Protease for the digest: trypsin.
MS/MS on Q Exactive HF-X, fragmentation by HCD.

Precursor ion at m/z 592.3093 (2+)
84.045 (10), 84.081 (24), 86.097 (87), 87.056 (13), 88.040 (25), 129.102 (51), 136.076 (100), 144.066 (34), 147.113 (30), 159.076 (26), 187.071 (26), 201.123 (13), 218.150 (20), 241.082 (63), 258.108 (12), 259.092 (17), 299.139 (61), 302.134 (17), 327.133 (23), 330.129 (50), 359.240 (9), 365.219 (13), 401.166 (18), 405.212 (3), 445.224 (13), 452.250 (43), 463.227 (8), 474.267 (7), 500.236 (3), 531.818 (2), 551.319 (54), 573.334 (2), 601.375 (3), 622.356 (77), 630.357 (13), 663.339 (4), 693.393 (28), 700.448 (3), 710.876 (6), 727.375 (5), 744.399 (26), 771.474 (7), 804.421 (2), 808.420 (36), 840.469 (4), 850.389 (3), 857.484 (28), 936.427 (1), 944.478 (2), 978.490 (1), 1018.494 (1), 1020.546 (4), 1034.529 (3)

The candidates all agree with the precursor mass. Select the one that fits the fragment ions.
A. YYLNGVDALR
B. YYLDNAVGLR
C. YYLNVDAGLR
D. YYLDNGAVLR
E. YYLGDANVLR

A (YYLNGVDALR). Tally of matched b and y ions: 8 for A, 4 for B, 5 for C, 4 for D and 4 for E.

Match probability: 0.99
Fragment assignments: immonium Y 136.08, immonium L/I 86.10, a2 299.14, y8 857.48, y7 744.40, immonium D 88.04, b2 327.13, y6 630.36, immonium N 87.06, y3 359.24, y4 474.27, y7-NH3 727.38, y9 1020.55, y5 573.33